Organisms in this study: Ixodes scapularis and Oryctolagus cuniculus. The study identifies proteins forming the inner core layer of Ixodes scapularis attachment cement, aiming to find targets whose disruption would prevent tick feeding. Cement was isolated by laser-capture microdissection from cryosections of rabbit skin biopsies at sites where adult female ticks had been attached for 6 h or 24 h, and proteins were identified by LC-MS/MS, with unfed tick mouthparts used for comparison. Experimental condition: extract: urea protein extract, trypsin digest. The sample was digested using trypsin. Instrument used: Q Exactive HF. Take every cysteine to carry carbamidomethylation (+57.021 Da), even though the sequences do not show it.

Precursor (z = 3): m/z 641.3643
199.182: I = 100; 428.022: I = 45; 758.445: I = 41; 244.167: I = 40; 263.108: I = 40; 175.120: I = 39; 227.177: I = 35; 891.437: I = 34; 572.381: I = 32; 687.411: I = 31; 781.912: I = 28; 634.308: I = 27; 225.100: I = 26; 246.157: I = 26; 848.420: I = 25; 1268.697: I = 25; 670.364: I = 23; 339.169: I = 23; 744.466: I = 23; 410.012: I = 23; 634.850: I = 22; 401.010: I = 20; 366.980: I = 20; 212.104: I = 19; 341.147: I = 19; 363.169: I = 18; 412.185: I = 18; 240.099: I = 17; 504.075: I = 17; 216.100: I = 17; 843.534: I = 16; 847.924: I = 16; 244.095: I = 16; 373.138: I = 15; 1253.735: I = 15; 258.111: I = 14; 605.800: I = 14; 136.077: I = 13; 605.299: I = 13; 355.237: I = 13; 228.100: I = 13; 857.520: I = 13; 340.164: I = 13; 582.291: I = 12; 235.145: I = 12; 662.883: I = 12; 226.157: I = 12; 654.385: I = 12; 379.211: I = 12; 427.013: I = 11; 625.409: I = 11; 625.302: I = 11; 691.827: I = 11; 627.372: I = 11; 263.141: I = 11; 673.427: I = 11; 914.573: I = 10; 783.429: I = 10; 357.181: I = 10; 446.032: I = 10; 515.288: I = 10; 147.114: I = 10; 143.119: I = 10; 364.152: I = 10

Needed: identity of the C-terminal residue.
Lysine (K).

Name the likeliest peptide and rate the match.
#1 LIEQVAPNEAVAN(deam)SLKPK (confidence 98%)

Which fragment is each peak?
199.18 a2, 758.45 y7, 244.17 y2, 227.18 b2, 572.38 y5, 687.41 y6, 1268.70 y12, 670.36 y13 2+, 339.17 int. EQV-H2O, 634.85 y12 2+, 341.15 int. PNE, 412.19 int. APNE, 355.24 y3-NH3, 857.52 y8, 582.29 int. PNEAVA, 226.16 y2-H2O, 654.39 b6, 357.18 int. EQV, 147.11 y1

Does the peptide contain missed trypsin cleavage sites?
It has none.

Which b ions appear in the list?
b2 and b6.

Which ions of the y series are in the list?
y1, y2, y5, y6, y7, y8, y12 and y13.

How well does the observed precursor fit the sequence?
That is an error of +9.9 ppm, since the calculated m/z is 641.3580.